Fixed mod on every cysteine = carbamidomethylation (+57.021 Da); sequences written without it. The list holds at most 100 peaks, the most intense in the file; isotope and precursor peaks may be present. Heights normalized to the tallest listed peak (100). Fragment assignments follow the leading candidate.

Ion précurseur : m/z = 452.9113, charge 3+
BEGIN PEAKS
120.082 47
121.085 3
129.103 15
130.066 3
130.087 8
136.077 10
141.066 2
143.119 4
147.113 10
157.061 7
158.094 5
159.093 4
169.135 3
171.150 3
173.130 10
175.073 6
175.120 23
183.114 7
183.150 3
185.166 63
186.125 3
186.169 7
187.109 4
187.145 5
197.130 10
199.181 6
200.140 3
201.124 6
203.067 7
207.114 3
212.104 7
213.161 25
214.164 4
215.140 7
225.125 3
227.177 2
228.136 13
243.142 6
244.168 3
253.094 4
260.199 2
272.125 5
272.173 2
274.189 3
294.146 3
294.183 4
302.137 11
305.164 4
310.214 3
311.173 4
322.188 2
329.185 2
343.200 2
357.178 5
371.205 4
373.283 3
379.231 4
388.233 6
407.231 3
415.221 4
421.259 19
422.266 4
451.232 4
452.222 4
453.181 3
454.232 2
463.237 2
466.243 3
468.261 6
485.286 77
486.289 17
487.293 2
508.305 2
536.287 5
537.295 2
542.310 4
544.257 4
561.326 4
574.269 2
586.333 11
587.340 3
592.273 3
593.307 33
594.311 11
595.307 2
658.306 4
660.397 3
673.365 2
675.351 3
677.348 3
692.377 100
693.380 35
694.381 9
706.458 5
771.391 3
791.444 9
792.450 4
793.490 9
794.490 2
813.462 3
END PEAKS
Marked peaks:
y1-NH3: 158.094
a2: 175.073
y1: 175.120
b2: 203.067
y2: 274.189
b3: 302.137
internal PNV: 311.173
internal NLT: 329.185
internal LEN: 357.178
y3-NH3: 371.205
y3: 388.233
y7++: 407.231
b4: 415.221
y8-NH3++: 463.237
y4-NH3: 468.261
y4: 485.286
y4 iso1: 486.289
y4 iso2: 487.293
b5: 544.257
y5: 586.333
y5 iso1: 587.340
b6: 658.306
b7: 771.391
y7: 813.462
Top hit: SDVLENLTPNVR (0.99)
Chemical formula: C57H97N17O21

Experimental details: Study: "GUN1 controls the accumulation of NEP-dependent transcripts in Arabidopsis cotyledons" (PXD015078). Taxon: Arabidopsis thaliana. Conditions of this sample: strain: Col-0; genotype: wild type; material: seedlings (cotyledons); treatment: lincomycin; time: 6 days after sowing; extract: soluble protein fraction. The enzyme used for digestion was trypsin. Run on Q Exactive.